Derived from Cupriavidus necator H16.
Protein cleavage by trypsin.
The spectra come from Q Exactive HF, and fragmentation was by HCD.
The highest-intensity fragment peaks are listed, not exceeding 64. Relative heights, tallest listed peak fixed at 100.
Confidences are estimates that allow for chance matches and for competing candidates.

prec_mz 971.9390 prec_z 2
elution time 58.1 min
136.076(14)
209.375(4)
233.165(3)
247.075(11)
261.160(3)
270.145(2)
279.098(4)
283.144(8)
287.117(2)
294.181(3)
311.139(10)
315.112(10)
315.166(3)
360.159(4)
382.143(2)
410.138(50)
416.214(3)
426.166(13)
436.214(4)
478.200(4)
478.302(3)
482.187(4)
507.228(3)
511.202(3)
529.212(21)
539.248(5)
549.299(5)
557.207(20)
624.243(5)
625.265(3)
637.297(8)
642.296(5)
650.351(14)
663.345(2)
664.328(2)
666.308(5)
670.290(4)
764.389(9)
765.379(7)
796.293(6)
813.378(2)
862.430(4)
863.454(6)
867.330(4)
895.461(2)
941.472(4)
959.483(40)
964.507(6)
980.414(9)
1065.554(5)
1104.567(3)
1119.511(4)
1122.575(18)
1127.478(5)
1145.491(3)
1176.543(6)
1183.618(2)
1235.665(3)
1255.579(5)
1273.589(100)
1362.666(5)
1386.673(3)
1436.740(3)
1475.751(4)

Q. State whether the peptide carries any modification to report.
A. Yes, it has carbamidomethylation on C8.

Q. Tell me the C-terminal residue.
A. Lysine [K].

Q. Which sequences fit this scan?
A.
  MDYFIPGC(+57.02)PPDGDAIFK: 0.99

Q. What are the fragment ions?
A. 294.181 y2, 478.302 y4, 650.351 y6, 765.379 y7, 862.430 y8, 959.483 y9, 1119.511 y10, 1176.543 y11, 1273.589 y12, 637.297 y12++, 1386.673 y13, 247.075 b2, 410.138 b3, 557.207 b4, 670.290 b5, 941.472 y9-H2O, 1255.579 y12-H2O, 382.143 a3, 529.212 a4, 642.296 a5, 233.165 internal-FI-CO, 261.160 internal-FI, 279.098 internal-DY, 283.144 internal-YF-CO, 311.139 internal-YF, 315.112 internal-PGC(+57.02), 426.166 internal-DYF, 482.187 internal-PPDGD, 539.248 internal-DYFI, 624.243 internal-PGC(+57.02)PPD, 136.076 Imm-Y

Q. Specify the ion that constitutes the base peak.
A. m/z 1273.589 is labelled y12, which refers to the last 12 residues (PGCPPDGDAIFK), charge 1+.